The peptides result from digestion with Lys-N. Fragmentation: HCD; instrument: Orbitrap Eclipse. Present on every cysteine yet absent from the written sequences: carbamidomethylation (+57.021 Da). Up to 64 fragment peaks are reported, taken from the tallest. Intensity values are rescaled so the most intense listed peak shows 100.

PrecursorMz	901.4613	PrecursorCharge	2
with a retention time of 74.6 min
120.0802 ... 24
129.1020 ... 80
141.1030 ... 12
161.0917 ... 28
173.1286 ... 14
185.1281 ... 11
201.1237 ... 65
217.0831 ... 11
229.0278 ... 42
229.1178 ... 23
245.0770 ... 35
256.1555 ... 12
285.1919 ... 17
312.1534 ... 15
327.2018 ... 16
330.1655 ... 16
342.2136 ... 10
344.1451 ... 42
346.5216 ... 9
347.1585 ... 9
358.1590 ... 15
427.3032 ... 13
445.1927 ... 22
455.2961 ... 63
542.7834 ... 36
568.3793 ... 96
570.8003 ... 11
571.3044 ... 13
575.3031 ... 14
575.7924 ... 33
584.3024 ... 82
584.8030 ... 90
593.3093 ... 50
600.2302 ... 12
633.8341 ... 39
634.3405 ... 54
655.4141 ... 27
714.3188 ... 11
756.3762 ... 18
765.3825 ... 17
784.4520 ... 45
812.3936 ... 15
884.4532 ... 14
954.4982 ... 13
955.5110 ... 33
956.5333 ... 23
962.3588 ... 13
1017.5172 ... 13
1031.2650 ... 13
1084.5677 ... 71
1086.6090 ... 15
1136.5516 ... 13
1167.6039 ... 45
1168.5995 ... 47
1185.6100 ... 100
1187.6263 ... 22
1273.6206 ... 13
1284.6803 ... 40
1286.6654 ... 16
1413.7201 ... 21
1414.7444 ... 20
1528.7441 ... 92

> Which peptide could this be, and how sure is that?
KGVGIISEGNETVEDIAA
Conf.: 99%
Could also be: none close

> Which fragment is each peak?
161.0917 (y2), 173.1286 (int IS-28), 185.1281 (int IA), 201.1237 (int IS), 217.0831 (int SE), 229.1178 (int VE), 245.0770 (int ED), 285.1919 (b3), 312.1534 (int ISE-18), 327.2018 (int GVGI), 330.1655 (int ISE), 342.2136 (b4), 344.1451 (int VED), 358.1590 (int EDI), 427.3032 (a5), 445.1927 (int TVED), 455.2961 (b5), 542.7834 (b11^2), 568.3793 (b6), 584.3024 (b12-18^2), 584.8030 (b12-17^2), 593.3093 (b12^2), 633.8341 (b13-18^2), 634.3405 (b13-18^2+i), 655.4141 (b7), 784.4520 (b8), 955.5110 (b10), 1084.5677 (b11), 1167.6039 (b12-18), 1168.5995 (b12-18+i), 1185.6100 (b12), 1284.6803 (b13), 1413.7201 (b14), 1528.7441 (b15)

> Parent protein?
Sodium/potassium-transporting ATPase subunit alpha-1 (ATP1A1, P05023), residues 629 to 646; the same sequence is also encoded elsewhere (other genes: 2).

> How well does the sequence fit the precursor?
Using the theoretical m/z of 901.4625, one obtains an error of -1.4 ppm.